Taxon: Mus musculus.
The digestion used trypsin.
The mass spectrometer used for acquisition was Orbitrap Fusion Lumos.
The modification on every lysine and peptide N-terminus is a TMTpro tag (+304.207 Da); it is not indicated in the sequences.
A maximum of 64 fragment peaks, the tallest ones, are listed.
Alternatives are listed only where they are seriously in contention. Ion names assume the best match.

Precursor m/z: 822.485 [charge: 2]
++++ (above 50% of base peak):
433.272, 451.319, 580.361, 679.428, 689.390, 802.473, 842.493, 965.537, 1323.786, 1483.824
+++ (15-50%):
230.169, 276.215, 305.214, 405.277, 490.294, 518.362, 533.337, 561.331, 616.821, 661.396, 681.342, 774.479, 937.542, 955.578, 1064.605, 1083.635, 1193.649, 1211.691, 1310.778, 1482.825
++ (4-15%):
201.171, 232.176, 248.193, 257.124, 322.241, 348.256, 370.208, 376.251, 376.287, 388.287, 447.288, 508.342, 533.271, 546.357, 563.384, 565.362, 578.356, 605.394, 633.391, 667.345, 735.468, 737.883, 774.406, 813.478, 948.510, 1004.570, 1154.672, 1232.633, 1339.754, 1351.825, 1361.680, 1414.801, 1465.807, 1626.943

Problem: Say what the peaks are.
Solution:
y1	451.319
y2	580.361
y3	679.428
y4	842.493
y5	955.578
y6	1083.635
y7	1154.672
y8	1211.691
b1	433.272
b2	490.294
b3	561.331
b4	689.390
b5	802.473
b6	965.537
b7	1064.605
b8	1193.649
b6-17	948.510
a1	405.277
a3	533.337
a4	661.396
a5	774.479
a6	937.542
parent-18(2+)	813.478
GAQ internal	257.124
GAQL internal	370.208
intact tag	305.214

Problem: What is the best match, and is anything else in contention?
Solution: QGAQLYVEK
Probability correct: 99%

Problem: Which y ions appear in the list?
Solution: y1, y2, y3, y4, y5, y6, y7 and y8.

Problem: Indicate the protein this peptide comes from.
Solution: Ubiquitin carboxyl-terminal hydrolase 24 (Usp24, B1AY13), residues 806 to 814.

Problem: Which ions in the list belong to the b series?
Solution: b1, b2, b3, b4, b5, b6, b7 and b8.

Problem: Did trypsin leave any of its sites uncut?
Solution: None.